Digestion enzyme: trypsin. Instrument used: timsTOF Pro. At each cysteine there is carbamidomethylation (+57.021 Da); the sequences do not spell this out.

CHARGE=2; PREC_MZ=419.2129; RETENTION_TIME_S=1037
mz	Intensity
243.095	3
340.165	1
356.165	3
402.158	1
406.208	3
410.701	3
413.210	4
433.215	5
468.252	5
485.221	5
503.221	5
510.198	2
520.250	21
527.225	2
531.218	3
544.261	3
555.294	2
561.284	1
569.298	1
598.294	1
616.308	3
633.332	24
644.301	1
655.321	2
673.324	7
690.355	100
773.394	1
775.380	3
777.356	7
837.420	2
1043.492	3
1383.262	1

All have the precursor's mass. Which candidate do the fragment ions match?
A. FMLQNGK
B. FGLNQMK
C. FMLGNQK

(B)

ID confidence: 99%
Fragment ions: 406.208 y3 | 520.250 y4 | 633.332 y5 | 690.355 y6 | 503.221 y4-NH3 | 616.308 y5-NH3 | 673.324 b6-H2O | 410.701 p-NH3^2+